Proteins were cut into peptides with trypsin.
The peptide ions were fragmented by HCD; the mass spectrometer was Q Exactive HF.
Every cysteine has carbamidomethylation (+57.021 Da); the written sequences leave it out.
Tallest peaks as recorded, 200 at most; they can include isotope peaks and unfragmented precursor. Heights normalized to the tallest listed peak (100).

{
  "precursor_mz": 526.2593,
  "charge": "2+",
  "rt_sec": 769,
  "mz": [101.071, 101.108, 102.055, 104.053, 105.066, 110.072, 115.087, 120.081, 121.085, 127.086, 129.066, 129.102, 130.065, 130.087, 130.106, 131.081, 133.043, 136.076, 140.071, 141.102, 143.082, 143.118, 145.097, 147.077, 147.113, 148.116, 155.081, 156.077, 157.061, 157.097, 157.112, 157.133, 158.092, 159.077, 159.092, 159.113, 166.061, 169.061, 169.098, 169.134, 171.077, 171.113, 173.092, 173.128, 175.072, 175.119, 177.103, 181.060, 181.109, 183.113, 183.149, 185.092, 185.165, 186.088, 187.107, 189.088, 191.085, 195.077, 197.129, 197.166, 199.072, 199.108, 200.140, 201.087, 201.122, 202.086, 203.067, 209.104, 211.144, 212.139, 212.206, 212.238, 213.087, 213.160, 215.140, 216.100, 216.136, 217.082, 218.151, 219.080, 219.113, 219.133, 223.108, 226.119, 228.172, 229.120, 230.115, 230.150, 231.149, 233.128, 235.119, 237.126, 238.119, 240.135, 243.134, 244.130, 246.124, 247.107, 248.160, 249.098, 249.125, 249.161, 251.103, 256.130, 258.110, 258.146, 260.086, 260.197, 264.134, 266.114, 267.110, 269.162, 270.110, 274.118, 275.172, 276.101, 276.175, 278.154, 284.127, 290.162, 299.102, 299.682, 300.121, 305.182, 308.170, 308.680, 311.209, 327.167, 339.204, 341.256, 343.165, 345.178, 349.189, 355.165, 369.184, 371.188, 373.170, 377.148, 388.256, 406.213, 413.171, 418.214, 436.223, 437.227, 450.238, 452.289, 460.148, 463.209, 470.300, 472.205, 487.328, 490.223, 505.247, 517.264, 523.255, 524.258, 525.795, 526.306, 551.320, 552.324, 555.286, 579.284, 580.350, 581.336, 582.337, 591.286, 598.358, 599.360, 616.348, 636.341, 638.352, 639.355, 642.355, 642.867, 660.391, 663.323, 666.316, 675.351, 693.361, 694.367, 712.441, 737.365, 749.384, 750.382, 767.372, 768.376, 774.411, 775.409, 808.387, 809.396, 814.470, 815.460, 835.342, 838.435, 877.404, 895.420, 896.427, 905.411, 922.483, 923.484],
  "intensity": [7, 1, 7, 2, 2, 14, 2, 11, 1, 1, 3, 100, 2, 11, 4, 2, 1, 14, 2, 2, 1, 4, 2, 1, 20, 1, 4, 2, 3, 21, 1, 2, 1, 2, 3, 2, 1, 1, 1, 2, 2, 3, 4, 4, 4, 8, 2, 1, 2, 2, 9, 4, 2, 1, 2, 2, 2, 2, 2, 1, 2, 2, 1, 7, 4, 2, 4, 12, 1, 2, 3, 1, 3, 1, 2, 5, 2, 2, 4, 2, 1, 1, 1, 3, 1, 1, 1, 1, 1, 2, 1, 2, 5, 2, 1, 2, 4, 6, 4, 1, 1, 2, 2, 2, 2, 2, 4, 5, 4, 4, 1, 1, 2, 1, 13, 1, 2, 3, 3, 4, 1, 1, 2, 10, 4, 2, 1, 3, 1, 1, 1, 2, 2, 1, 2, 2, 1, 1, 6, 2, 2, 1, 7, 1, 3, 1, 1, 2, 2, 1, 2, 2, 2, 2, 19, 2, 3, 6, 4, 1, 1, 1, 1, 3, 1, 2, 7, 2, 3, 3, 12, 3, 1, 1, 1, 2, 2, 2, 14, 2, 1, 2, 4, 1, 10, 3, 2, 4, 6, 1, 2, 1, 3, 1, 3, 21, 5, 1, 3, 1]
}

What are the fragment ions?
ion	m/z
imm. K	101.108
imm. M	104.053
a2	129.102
y1-NH3	130.087
a2+i	130.106
GT-CO internal	131.081
GI-CO internal	143.118
y1	147.113
y1+i	148.116
b2	157.097
GT internal	159.077
VS-CO internal	159.113
VS-H2O internal	169.098
GI internal	171.113
IS-CO internal	173.128
SD-CO internal	175.072
IS-H2O internal	183.113
VS internal	187.107
SM-CO internal	191.085
IS internal	201.122
SD internal	203.067
a3	216.136
SM internal	219.080
b3-H2O	226.119
y2-H2O	230.150
GIS-H2O internal	240.135
b3	244.130
y2	248.160
GIS internal	258.146
SDG internal	260.086
SMG internal	276.101
y3	305.182
SDGI internal	373.170
SMGT internal	377.148
y4-H2O	418.214
y4	436.223
y4+i	437.227
y5-H2O	505.247
y5	523.255
y5+i	524.258
y6	636.341
y7-H2O	675.351
y7	693.361
y7+i	694.367
y8	808.387
y8+i	809.396
y9-H2O	877.404
y9	895.420
y9+i	896.427
b10	905.411

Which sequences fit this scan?
1. GVSDGISMGTK (confidence 0.99)

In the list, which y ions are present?
y1, y2, y3, y4, y5, y6, y7, y8 and y9.

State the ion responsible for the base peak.
Assignment for m/z 129.102: a2, i.e. the first 2 residues (GV), charge 1+, minus CO.

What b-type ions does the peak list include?
b2, b3 and b10.